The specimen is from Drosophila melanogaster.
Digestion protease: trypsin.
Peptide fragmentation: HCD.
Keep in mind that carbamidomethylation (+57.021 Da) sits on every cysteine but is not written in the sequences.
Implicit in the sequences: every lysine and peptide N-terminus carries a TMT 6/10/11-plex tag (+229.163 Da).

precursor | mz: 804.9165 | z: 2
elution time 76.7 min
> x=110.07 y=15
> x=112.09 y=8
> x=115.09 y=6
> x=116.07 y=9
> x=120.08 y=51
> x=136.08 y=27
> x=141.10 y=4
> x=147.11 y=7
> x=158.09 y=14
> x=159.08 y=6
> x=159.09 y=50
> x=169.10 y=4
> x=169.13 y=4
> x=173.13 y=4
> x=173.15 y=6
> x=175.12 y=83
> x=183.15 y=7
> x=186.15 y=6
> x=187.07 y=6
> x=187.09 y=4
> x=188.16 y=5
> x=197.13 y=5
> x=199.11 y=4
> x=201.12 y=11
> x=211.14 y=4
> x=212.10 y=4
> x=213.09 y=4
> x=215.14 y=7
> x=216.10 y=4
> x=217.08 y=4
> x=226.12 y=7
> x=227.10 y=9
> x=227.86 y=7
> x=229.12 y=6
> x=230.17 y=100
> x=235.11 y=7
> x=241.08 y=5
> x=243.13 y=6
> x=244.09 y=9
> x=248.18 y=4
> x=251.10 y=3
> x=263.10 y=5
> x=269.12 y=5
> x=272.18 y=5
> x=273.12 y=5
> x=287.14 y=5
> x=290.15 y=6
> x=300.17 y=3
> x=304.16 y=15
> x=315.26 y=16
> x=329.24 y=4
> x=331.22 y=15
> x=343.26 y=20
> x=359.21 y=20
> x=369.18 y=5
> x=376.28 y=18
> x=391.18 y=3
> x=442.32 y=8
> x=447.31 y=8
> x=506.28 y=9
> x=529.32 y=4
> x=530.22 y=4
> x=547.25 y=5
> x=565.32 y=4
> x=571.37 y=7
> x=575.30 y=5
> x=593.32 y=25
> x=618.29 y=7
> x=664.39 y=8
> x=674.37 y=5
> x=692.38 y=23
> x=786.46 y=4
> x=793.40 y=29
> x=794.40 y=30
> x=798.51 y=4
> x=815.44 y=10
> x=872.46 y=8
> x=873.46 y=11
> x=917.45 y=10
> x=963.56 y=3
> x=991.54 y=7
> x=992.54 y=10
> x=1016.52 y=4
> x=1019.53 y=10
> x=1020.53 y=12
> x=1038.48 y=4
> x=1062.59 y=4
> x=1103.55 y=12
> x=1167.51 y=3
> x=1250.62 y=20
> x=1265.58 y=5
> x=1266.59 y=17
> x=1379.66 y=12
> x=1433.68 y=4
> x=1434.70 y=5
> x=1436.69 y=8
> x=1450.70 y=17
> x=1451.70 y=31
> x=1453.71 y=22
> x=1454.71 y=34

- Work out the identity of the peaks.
  175.12 is y1 +R; 304.16 is y2 +E; 547.25 is y5 +GGE; 618.29 is y6 +A; 917.45 is y8 +LW; 1016.52 is y9 +V; 1103.55 is y10 +S; 1250.62 is y11 +F; 359.21 is b1 +E; 506.28 is b2 +F; 593.32 is b3 +S; 692.38 is b4 +V; 991.54 is b6 +LW; 1062.59 is b7 +A; 158.09 is y1-NH3; 287.14 is y2-NH3; 530.22 is y5-NH3; 575.30 is b3-H2O; 674.37 is b4-H2O; 331.22 is a1; 565.32 is a3; 664.39 is a4; 963.56 is a6; 244.09 is int(GGE); 112.09 is R-NH3 immonium; 120.08 is F immonium; 159.09 is W immonium; 230.17 is cleaved tag

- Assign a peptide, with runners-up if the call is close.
  1. EFSVLWAGGEER (confident, 99%)

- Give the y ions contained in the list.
  y1, y2, y5, y6, y8, y9, y10 and y11.

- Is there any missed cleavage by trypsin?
  No, none.